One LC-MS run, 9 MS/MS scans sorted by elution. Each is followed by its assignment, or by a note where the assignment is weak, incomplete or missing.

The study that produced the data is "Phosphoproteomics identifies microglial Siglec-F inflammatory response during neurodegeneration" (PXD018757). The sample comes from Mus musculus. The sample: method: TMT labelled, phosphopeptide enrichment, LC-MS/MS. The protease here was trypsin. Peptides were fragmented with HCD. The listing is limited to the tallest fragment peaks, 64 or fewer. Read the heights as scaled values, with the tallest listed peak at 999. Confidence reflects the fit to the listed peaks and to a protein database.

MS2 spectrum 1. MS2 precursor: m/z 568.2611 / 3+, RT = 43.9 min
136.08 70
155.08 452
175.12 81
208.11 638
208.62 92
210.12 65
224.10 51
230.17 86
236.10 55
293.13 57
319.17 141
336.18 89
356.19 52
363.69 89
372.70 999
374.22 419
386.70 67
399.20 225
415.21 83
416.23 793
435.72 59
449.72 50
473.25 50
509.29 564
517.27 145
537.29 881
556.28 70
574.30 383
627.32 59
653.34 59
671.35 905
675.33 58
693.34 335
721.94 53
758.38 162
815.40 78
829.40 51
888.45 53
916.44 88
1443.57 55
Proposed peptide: [TMT6plex]-SGYSS[Phospho]PGSPGTPGSR 0.75; or [TMT6plex]-SGYS[Phospho]SPGSPGTPGSR 0.25
Localization is not certain.
Protein match: Microtubule-associated protein tau (Mapt, P10637); Observed mass: 1701.761 Da
Matched peaks, assuming the first: 136.08 = immonium Y, 155.08 = PG internal, 175.12 = y1, 208.62 = y4^2, 230.17 = intact tag, 319.17 = y3, 336.18 = y7^2, 374.22 = b2, 399.20 = y4-17, 416.23 = y4, 509.29 = a3, 517.27 = y5, 537.29 = b3, 556.28 = y6-18, 574.30 = y6, 653.34 = y7-18, 671.35 = y7, 693.34 = b5-98, 758.38 = y8, 815.40 = y9

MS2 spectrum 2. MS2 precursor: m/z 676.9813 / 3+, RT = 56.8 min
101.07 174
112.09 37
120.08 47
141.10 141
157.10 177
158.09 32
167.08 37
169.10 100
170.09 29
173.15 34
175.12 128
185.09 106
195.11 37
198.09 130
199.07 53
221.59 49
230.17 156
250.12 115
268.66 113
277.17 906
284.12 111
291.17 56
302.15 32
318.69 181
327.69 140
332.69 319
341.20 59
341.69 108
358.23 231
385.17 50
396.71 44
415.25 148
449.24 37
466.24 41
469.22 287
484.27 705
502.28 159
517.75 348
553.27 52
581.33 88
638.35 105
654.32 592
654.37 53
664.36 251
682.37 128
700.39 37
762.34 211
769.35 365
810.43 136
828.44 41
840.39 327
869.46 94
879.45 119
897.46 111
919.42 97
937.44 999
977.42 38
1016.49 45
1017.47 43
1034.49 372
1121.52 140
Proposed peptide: [TMT6plex]-QGS[Phospho]PTQSPPADTSFGSR 0.75; or [TMT6plex]-QGSPTQS[Phospho]PPADTSFGSR 0.20
Localization is not certain.
Protein match: Regulating synaptic membrane exocytosis protein 1 (Rims1, Q99NE5); Observed mass: 2027.922 Da
Matched peaks, assuming the first: 101.07 = immonium Q, 112.09 = immonium R-17, 120.08 = immonium F, 141.10 = PA-28 internal, 157.10 = SP-28 internal, 158.09 = y1-17, 167.08 = SP-18 internal, 169.10 = PA internal, 175.12 = y1, 185.09 = SP internal, 195.11 = PP internal, 230.17 = intact tag, 284.12 = PAD internal, 302.15 = y3-17, 358.23 = b1, 385.17 = PADT internal, 415.25 = b2, 466.24 = y4, 469.22 = y9^2, 484.27 = b3-98, 517.75 = y10^2, 553.27 = y5, 581.33 = b4-98, 654.32 = y6, 682.37 = b5-98, 762.34 = b5-18, 769.35 = y7, 810.43 = b6-98, 840.39 = y8, 897.46 = b7-98, 919.42 = y9-18, 937.44 = y9, 977.42 = b7-18, 1016.49 = y10-18, 1017.47 = y10-17, 1034.49 = y10, 1121.52 = y11

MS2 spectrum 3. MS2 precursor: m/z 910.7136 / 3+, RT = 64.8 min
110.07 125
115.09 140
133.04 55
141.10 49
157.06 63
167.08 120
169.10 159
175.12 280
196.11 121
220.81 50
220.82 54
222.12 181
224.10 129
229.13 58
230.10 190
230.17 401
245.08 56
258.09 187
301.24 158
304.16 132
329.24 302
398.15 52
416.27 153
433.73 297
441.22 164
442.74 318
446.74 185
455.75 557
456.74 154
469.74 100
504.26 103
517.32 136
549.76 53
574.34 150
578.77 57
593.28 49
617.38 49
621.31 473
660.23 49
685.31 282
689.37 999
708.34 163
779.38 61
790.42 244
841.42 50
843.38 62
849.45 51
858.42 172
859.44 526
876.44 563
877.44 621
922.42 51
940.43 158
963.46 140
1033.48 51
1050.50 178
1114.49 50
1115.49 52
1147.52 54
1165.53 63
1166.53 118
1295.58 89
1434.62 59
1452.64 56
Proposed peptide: [TMT6plex]-VSTGDTSPC[Carbamidomethyl]GT[Phospho]EDSSPASPM[Oxidation]HER 0.50; or [TMT6plex]-VSTGDTSPC[Carbamidomethyl]GTEDSS[Phospho]PASPM[Oxidation]HER 0.20; or [TMT6plex]-VSTGDTS[Phospho]PC[Carbamidomethyl]GTEDSSPASPM[Oxidation]HER 0.20; or [TMT6plex]-VSTGDTSPC[Carbamidomethyl]GTEDS[Phospho]SPASPM[Oxidation]HER 0.05
Localization is not certain.
Observed mass: 2729.119 Da
Matched peaks, assuming the first: 110.07 = immonium H, 133.04 = immonium C(cam), 141.10 = PA-28 internal, 169.10 = PA internal, 175.12 = y1, 230.10 = PC[Carbamidomethyl]-28 internal, 230.17 = intact tag, 245.08 = ED internal, 258.09 = PC[Carbamidomethyl] internal, 301.24 = a1, 304.16 = y2, 329.24 = b1, 416.27 = b2, 441.22 = y3, 517.32 = b3, 574.34 = b4, 621.31 = y5-64, 685.31 = y5, 689.37 = b5, 708.34 = y6-64, 779.38 = y7-64, 790.42 = b6, 843.38 = y7, 849.45 = a7, 859.44 = b7-18, 876.44 = y8-64, 877.44 = b7, 922.42 = y8-18, 940.43 = y8, 963.46 = y9-64, 1050.50 = y10-64, 1114.49 = y10, 1115.49 = y10 isotope, 1165.53 = y11-64

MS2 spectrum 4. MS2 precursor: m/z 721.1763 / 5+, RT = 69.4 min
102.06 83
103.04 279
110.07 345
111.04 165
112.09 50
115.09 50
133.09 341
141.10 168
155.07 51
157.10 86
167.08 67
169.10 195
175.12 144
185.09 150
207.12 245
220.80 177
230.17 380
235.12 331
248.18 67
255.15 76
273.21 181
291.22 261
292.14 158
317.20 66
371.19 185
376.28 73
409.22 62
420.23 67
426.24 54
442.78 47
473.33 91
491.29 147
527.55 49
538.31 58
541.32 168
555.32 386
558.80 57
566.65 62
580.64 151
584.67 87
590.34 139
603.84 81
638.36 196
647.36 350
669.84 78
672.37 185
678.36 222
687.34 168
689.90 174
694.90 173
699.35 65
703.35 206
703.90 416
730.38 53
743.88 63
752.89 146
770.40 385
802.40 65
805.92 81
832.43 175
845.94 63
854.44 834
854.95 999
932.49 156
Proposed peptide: [TMT6plex]-AS[Phospho]RPLSASQPSLPHGVPAPSPAASARPASSSTPR 0.45; or [TMT6plex]-ASRPLS[Phospho]ASQPSLPHGVPAPSPAASARPASSSTPR 0.25; or [TMT6plex]-ASRPLSAS[Phospho]QPSLPHGVPAPSPAASARPASSSTPR 0.15
Localization is not certain.
Protein match: Potassium/sodium hyperpolarization-activated cyclic nucleotide-gated channel 2 (Hcn2, O88703); Observed mass: 3600.845 Da
Matched peaks, assuming the first: 110.07 = immonium H, 112.09 = immonium R-17, 141.10 = PA-28 internal, 157.10 = GV internal, 167.08 = PS-18 internal, 169.10 = PA internal, 175.12 = y1, 185.09 = PS internal, 207.12 = PH-28 internal, 230.17 = intact tag, 235.12 = PH internal, 255.15 = y2-17, 273.21 = a1, 292.14 = PHG internal, 426.24 = QPSL internal, 491.29 = b8-98^2, 555.32 = b9-98^2, 558.80 = y11^2, 603.84 = b10-98^2, 647.36 = b11-98^2, 669.84 = y14-17^2, 678.36 = y14^2, 687.34 = y7-18, 703.35 = b4-18, 703.90 = b12-98^2, 743.88 = b12-18^2, 752.89 = b12^2, 770.40 = y16^2, 802.40 = y8, 805.92 = y17^2, 845.94 = y18-17^2, 854.44 = y18^2, 854.95 = y18^2 isotope, 932.49 = y20^2

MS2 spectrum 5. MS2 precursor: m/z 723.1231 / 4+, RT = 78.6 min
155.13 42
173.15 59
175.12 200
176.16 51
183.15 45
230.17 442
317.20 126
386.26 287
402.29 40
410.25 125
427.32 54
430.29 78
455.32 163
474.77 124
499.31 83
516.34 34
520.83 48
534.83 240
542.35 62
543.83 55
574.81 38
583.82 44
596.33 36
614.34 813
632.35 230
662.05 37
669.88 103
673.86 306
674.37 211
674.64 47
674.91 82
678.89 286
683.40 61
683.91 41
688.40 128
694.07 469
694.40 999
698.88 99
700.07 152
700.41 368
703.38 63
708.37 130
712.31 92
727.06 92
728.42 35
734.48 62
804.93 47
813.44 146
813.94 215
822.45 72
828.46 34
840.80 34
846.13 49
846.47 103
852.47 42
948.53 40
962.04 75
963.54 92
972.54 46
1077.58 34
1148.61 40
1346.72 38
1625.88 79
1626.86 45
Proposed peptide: [TMT6plex]-SLS[Phospho]DPK[TMT6plex]PLS[Phospho]PTAEESAK[TMT6plex]ER 0.99
Explained intensity: 44%; Bond coverage: 11 of 18; Protein match: Protein bassoon (Bsn, O88737); Observed mass: 2888.463 Da; Order not fixed by the main ion series: S3-D4, P5-K6, L8-S9, P10-T11, S15-E18
Matched peaks: 175.12 = y1, 230.17 = intact tag, 317.20 = b1, 402.29 = a2, 410.25 = y5^2, 430.29 = b2, 474.77 = y6^2, 499.31 = b3-98, 516.34 = SAK[TMT6plex] internal, 534.83 = b6-98^2, 574.81 = y8^2, 583.82 = b6^2, 614.34 = b4-98, 632.35 = b7^2, 673.86 = y10^2, 708.37 = y11-98^2, 712.31 = b4, 813.44 = y13-98^2, 813.94 = y13-98^2 isotope, 822.45 = b11-98^2, 948.53 = y6, 1077.58 = y7, 1148.61 = y8, 1346.72 = y10, 1625.88 = y13-98

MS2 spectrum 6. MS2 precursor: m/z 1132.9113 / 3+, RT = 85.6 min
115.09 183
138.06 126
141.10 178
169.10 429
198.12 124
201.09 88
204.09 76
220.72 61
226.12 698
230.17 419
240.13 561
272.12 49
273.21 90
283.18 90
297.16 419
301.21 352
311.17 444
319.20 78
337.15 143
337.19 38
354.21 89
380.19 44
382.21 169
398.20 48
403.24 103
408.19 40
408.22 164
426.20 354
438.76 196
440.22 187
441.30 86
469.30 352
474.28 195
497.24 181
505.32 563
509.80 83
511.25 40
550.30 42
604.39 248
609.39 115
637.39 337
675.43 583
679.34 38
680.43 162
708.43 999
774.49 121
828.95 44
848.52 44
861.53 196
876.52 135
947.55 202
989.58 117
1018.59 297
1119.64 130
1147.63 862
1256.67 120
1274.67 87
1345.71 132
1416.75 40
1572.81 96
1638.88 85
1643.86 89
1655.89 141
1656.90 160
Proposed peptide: [TMT6plex]-APAPAAPAAAEPQAEAPAAAASS[Phospho]EQSVAVK[TMT6plex]E 0.55; or [TMT6plex]-APAPAAPAAAEPQAEAPAAAAS[Phospho]SEQSVAVK[TMT6plex]E 0.40
Localization is not certain.
Protein match: Brain acid soluble protein 1 (Basp1, Q91XV3); Observed mass: 3395.712 Da
Matched peaks, assuming the first: 141.10 = PA-28 internal, 169.10 = PA internal, 198.12 = PQ-28 internal, 201.09 = AE internal, 226.12 = PQ internal, 230.17 = intact tag, 240.13 = APA internal, 272.12 = AAE internal, 273.21 = a1, 297.16 = PQA internal, 301.21 = b1, 311.17 = APAA internal, 337.19 = PAPA internal, 382.21 = PAAAA internal, 408.22 = PAPAA internal, 426.20 = AEPQ internal, 440.22 = PAAAE internal, 441.30 = a3, 469.30 = b3, 497.24 = PQAEA internal, 505.32 = y2, 604.39 = y3, 609.39 = a5, 637.39 = b5, 675.43 = y4, 680.43 = a6, 708.43 = b6, 774.49 = y5, 848.52 = a8, 861.53 = y6, 876.52 = b8, 947.55 = b9, 989.58 = y7, 1018.59 = b10, 1119.64 = a11, 1147.63 = b11, 1274.67 = y10-98, 1345.71 = y11-98, 1416.75 = y12-98, 1572.81 = b15, 1643.86 = b16, 1655.89 = y15-98, 1656.90 = y15-98 isotope

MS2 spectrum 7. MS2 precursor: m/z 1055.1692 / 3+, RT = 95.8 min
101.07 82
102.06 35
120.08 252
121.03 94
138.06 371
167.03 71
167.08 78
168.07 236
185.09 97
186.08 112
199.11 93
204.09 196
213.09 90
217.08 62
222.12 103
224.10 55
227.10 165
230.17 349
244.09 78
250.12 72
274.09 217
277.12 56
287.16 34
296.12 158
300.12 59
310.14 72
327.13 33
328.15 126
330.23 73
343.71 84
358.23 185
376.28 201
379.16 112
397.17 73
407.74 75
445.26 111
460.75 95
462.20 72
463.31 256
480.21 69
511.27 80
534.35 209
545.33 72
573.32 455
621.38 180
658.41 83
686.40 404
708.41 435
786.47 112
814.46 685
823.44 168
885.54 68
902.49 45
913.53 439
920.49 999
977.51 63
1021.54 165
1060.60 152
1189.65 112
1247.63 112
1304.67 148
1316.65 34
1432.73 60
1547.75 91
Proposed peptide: [TMT6plex]-QSQIQVFEDGADTTS[Phospho]PETPDSSASK[TMT6plex] 0.75; or [TMT6plex]-QSQIQVFEDGADT[Phospho]TSPETPDSSASK[TMT6plex] 0.10; or [TMT6plex]-QSQIQVFEDGADTT[Phospho]SPETPDSSASK[TMT6plex] 0.10
Localization is not certain.
Protein match: Dynactin subunit 1 (Dctn1, O08788); Observed mass: 3162.486 Da
Matched peaks, assuming the first: 101.07 = immonium Q, 102.06 = immonium E, 120.08 = immonium F, 185.09 = PD-28 internal, 199.11 = TP internal, 213.09 = PD internal, 217.08 = DT internal, 227.10 = PE internal, 230.17 = intact tag, 244.09 = DGA internal, 277.12 = FE internal, 300.12 = PDS internal, 310.14 = PET-18 internal, 328.15 = PET internal, 330.23 = a1, 358.23 = b1, 376.28 = y1, 445.26 = b2, 460.75 = y7^2, 463.31 = y2, 511.27 = y8^2, 534.35 = y3, 545.33 = a3, 573.32 = b3, 621.38 = y4, 658.41 = a4, 686.40 = b4, 708.41 = y5, 786.47 = a5, 814.46 = b5, 823.44 = y6, 885.54 = a6, 902.49 = y7-18, 913.53 = b6, 920.49 = y7, 1021.54 = y8, 1060.60 = b7, 1189.65 = b8, 1247.63 = y10, 1304.67 = b9, 1316.65 = y11-98, 1432.73 = b11, 1547.75 = b12

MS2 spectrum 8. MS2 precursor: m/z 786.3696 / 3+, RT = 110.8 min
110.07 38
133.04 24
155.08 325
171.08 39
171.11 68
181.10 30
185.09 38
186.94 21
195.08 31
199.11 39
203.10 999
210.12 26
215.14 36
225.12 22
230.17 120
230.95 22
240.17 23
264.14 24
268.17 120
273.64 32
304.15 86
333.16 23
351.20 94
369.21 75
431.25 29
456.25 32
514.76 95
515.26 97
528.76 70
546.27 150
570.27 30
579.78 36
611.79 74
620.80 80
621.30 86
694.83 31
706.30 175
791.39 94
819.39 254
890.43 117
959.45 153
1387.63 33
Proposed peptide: [TMT6plex]-SNDC[Carbamidomethyl]LAS[Phospho]PTTELTSPGLTPS 0.85
Explained intensity: 75%; Bond coverage: 7 of 19; Protein match: RUN domain-containing protein 3B (Rundc3b, Q6PDC0); Observed mass: 2356.087 Da; Order not fixed by the main ion series: S1-N2, S7-L17, P19-S20
Matched peaks: 133.04 = immonium C(cam), 155.08 = PG internal, 171.11 = GL internal, 181.10 = PT-18 internal, 185.09 = y2-18, 199.11 = PT internal, 203.10 = y2, 215.14 = LT internal, 230.17 = intact tag, 268.17 = PGL internal, 304.15 = y3, 369.21 = PGLT internal, 431.25 = b2, 456.25 = y5-18, 546.27 = b3, 706.30 = b4, 791.39 = a5, 819.39 = b5, 890.43 = b6, 959.45 = b7-98, 1387.63 = b11-98

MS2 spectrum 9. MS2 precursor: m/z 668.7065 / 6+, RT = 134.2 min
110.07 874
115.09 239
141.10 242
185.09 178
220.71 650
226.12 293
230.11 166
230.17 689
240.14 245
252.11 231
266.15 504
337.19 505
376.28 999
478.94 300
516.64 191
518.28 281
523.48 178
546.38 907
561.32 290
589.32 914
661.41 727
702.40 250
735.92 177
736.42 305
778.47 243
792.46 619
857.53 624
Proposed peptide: [TMT6plex]-NSSAITS[Phospho]PK[TMT6plex]GSLPPAALEPQTTVIHNPVDGIK[TMT6plex] 0.65; or [TMT6plex]-NSSAIT[Phospho]SPK[TMT6plex]GSLPPAALEPQTTVIHNPVDGIK[TMT6plex] 0.15; or [TMT6plex]-NSSAITSPK[TMT6plex]GS[Phospho]LPPAALEPQTTVIHNPVDGIK[TMT6plex] 0.05
Localization is not certain.
Protein match: Calcium/calmodulin-dependent protein kinase type II subunit beta (Camk2b, P28652); Observed mass: 4006.195 Da
Matched peaks, assuming the first: 110.07 = immonium H, 226.12 = PQ internal, 230.11 = QT internal, 230.17 = intact tag, 240.14 = PAA internal, 252.11 = HN internal, 266.15 = PPA internal, 337.19 = PPAA internal, 376.28 = y1, 518.28 = b3, 546.38 = y3, 561.32 = a4, 589.32 = b4, 661.41 = y4, 702.40 = b5, 735.92 = b11-98^2, 736.42 = b11-98^2 isotope, 792.46 = b12-98^2, 857.53 = y6